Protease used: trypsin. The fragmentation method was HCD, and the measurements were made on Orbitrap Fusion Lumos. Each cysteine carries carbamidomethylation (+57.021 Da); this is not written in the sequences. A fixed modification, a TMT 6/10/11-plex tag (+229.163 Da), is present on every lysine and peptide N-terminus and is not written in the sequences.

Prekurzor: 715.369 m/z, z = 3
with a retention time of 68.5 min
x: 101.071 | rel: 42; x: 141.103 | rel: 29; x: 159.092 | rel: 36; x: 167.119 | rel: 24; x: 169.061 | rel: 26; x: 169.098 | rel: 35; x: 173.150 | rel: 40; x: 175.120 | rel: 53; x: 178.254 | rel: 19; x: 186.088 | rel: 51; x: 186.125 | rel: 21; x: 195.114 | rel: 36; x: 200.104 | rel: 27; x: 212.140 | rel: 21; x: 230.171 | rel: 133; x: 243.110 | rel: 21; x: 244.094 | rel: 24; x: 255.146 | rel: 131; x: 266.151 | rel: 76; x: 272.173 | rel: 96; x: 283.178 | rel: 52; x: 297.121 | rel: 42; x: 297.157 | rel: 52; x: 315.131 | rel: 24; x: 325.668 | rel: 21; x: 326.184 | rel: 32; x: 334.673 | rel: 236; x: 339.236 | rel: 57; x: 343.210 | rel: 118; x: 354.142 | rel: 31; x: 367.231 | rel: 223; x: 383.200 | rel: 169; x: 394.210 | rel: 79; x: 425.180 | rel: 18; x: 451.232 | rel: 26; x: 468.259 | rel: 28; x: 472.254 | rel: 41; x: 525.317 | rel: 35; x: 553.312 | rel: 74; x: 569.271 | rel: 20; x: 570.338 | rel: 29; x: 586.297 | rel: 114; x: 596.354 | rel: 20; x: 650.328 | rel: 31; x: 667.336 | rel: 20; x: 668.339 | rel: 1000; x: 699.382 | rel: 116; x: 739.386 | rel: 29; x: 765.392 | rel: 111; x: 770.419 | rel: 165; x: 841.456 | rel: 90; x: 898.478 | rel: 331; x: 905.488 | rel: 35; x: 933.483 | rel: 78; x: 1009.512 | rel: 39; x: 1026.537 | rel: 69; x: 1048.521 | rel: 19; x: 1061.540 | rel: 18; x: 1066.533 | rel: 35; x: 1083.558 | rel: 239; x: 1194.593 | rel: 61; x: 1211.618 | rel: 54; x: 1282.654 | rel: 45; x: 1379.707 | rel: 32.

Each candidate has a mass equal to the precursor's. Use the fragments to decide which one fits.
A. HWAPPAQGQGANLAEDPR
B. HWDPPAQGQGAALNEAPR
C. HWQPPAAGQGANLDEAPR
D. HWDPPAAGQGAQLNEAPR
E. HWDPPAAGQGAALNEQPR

Candidate B. Matched ions (b and y): 4 for A, 22 for B, 6 for C, 19 for D and 15 for E.

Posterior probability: 0.99
Peak assignments:
immonium Q 101.071
internal-PA-CO 141.103
immonium W 159.092
internal-PP-CO 167.119
internal-PA 169.098
y1 175.120
internal-QG 186.088
internal-PP 195.114
internal-AQ 200.104
whole tag 230.171
internal-GQG 243.110
internal-NE 244.094
y2-NH3 255.146
internal-PPA 266.151
y2 272.173
internal-NEA-H2O 297.121
internal-PAQ 297.157
internal-NEA 315.131
b3-H2O++ 325.668
y3-NH3 326.184
b3++ 334.673
a1 339.236
y3 343.210
b1 367.231
b4++ 383.200
internal-PPAQ 394.210
internal-PPAQG 451.232
y4 472.254
a2 525.317
b2 553.312
y5-NH3 569.271
y5 586.297
b3-H2O 650.328
b3 668.339
y6 699.382
b4 765.392
y7 770.419
y8 841.456
y9 898.478
a6 905.488
b6 933.483
y10-NH3 1009.512
y10 1026.537
b7 1061.540
y11-NH3 1066.533
y11 1083.558
y12-NH3 1194.593
y12 1211.618
y13 1282.654
y14 1379.707